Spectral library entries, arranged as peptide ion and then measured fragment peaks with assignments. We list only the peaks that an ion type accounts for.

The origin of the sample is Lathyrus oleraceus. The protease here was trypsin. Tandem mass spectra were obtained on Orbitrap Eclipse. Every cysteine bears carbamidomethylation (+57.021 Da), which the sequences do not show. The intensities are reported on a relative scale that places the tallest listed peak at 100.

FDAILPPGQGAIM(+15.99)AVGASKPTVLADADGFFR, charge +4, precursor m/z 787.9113
120.08:12.5 F immonium
175.12:6.4 y1
198.12:5.0 internal SK-H2O
216.13:16.8 internal SK
235.11:5.4 a2
263.10:22.3 b2
298.21:4.1 internal AIL
300.16:15.6 internal DAI
318.15:3.5 internal M(+15.99)AV
334.14:55.2 b3
344.19:3.3 internal GASK
380.19:6.7 internal PPGQ
411.26:3.5 internal PTVL
413.24:12.2 internal DAIL
419.23:27.6 a4
447.22:46.1 b4
508.25:10.9 internal PPGQGA
526.28:35.3 y4
532.32:11.0 a5
560.31:14.6 b5
641.31:14.3 y5
654.83:10.5 y12++
712.34:25.9 y6
718.88:6.3 y13++
762.40:4.4 y14++
797.91:3.7 y15++
811.43:3.6 b8
817.42:4.4 y16-H2O++
826.43:30.9 y16++
827.37:27.4 y7
831.43:10.4 y25+++
863.78:84.5 y26+++
875.96:11.7 y17++
898.41:33.2 y8
911.48:14.1 y18++
953.00:5.8 y19-CH4SO++
985.00:10.9 y19++
1011.49:24.7 y9
1032.53:4.5 y20-H2O++
1060.57:3.3 b22-H2O++
1067.56:7.5 b11
1110.57:9.6 y10
1211.61:7.7 y11
1214.63:4.2 y25-CH4SO++
1246.64:12.4 y25++
1290.66:3.2 y12-H2O
1308.66:100.0 y12
1651.85:3.7 y16
Probability: 99%

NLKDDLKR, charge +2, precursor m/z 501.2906
84.08:29.6 K-NH3 immonium
86.10:34.4 L/I immonium
87.06:3.0 a1
88.04:1.9 D immonium
158.09:2.1 y1-NH3
175.12:34.9 y1
200.14:77.6 a2
211.11:2.1 b2-NH3
228.13:8.3 b2
242.19:5.6 internal LK
303.21:3.9 y2
339.20:2.4 b3-NH3
359.15:2.1 internal KDD
378.73:2.0 y6-H2O++
379.21:10.3 y6-NH3++
387.73:41.8 y6++
399.27:2.3 y3-NH3
416.30:28.2 y3
444.27:28.2 y7++
454.23:3.1 b4-NH3
471.25:4.0 b4
472.24:3.8 internal LKDD
492.28:6.5 precursor-H2O++
492.78:43.5 precursor-NH3++
514.30:1.8 y4-NH3
531.32:29.6 y4
569.26:1.9 b5-NH3
586.28:5.0 b5
628.34:4.2 y5-H2O
629.32:5.3 y5-NH3
646.35:89.9 y5
756.43:2.9 y6-H2O
757.41:5.2 y6-NH3
774.44:100.0 y6
827.47:1.9 b7
887.53:5.0 y7
Probability: 99%

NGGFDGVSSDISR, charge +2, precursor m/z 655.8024
120.08:39.0 F immonium
144.08:5.4 a2
155.04:7.2 b2-NH3
172.07:26.4 b2
175.12:17.6 y1
212.07:7.1 b3-NH3
229.09:28.3 b3
262.15:9.3 y2
320.12:4.5 internal GFD
375.23:13.4 y3
377.15:6.0 internal GGFD
490.26:7.3 y4
491.19:4.2 b5
577.29:14.3 y5
646.31:5.3 y6-H2O
664.33:100.0 y6
763.39:20.0 y7
820.42:63.2 y8
917.43:10.2 y9-H2O
935.44:73.8 y9
1082.51:14.7 y10
1139.53:9.8 y11
Probability: 99%

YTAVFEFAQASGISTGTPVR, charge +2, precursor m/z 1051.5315
120.08:14.1 F immonium
136.08:13.5 Y immonium
173.09:4.3 internal TA
175.12:14.2 y1
219.11:3.5 internal FA
219.15:7.4 internal VF-CO
237.12:9.9 a2
247.11:45.0 b2-H2O
247.14:5.8 internal VF
249.12:5.9 internal FE-CO
265.12:13.0 b2
272.16:11.5 internal TAV
277.12:22.9 internal FE
318.15:90.3 b3-H2O
318.18:5.6 internal AVF
336.16:17.3 b3
347.17:5.1 internal FAQ
348.16:4.8 internal EFA
354.21:14.4 y3-NH3
371.24:31.3 y3
376.19:5.7 internal VFE
407.23:25.1 a4
419.23:7.2 internal TAVF
424.19:12.2 internal FEF
435.23:17.3 b4
447.22:6.2 internal AVFE
472.29:4.6 y4
529.31:16.1 y5
554.29:5.3 a5
564.28:6.0 b5-H2O
582.29:6.2 b5
630.36:13.0 y6
683.34:4.1 a6
693.32:9.1 b6-H2O
711.34:9.2 b6
717.39:52.9 y7
830.47:10.7 y8
840.40:3.7 b7-H2O
858.40:3.6 b7
887.50:44.0 y9
911.43:4.6 b8-H2O
956.52:3.7 y10-H2O
974.53:86.4 y10
1027.55:4.1 y11-H2O
1045.57:82.9 y11
1155.61:7.2 y12-H2O
1156.60:18.1 y12-NH3
1173.62:72.0 y12
1174.63:72.0 y12 M+1
1226.65:5.1 y13-H2O
1227.64:6.2 y13-NH3
1244.66:75.8 y13
1245.66:93.7 y13 M+1
1374.71:6.9 y14-NH3
1391.73:59.5 y14
1392.73:100.0 y14 M+1
1502.75:3.6 y15-H2O
1503.75:9.3 y15-NH3
1520.77:30.1 y15
1650.83:6.6 y16-NH3
1667.83:24.0 y16
Probability: 99%